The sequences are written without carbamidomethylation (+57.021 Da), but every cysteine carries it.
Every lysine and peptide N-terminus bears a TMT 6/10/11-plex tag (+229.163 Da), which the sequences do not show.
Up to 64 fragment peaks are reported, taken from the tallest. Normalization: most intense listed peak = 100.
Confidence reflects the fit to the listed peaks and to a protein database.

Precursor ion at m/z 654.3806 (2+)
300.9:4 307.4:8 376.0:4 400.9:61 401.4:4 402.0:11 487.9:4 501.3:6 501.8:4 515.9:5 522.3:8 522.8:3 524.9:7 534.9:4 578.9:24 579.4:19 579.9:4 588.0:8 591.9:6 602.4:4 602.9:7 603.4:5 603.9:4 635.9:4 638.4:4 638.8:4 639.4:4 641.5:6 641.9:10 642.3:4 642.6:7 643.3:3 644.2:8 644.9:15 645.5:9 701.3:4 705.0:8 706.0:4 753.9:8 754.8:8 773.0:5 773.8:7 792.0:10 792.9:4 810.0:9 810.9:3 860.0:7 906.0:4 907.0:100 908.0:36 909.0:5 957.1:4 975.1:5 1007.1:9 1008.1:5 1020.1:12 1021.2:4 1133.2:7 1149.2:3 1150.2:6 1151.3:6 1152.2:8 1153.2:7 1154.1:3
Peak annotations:
b1+ 300.9
y3+ 400.9
y4+ 515.9
b3+ 534.9
b4+ 591.9
y5+ 602.9
precursor-H2O++ 644.9
b5+ 705.0
b5+ isotope 706.0
y7+ 773.0
b6+ 792.0
b6+ isotope 792.9
y8+ 860.0
b7+ 907.0
b7+ isotope 908.0
y9+ 1007.1
y9+ isotope 1008.1
b8+ 1020.1
b8+ isotope 1021.2
b9+ 1133.2
Top candidate: AFSGLSN[+0.9840]LLR
Probability correct: 0.95
Modified residues: deamidation on N7 | Theoretical neutral mass: 1306.7448 Da | Mass error: +1.4 ppm | Share of listed intensity explained: 53% | Cleavages seen: 9 of 9 | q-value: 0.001 | From protein: Leucine-rich repeat neuronal protein 2 (LRRN2, O75325) | Measured neutral mass: 1306.747 Da | Order not shown by the fragments: none

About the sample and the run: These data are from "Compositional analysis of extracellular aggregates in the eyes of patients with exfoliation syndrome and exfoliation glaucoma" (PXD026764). The sample under study is from Homo sapiens. Lens capsule and aqueous humor from cataract surgery patients with exfoliation syndrome or exfoliation glaucoma were compared with cataract controls using TMT proteomics. The aim was to define the composition of exfoliation material and find biomarkers. Capsules decellularized, lysed in SDS, S-trap trypsin digestion, TMT 11-plex labeling, pH 9 reversed-phase step elution by ACN percentage, then low-pH C18 nanoLC on Orbitrap Fusion with MS3 reporter detection. Experimental condition: material: lens capsule; fraction: 29% acetonitrile elution step. The digestion used trypsin. The mass spectrometer used was Orbitrap Fusion, with CID as the fragmentation method. Fragments were measured at unit resolution, so match them within 0.5 m/z.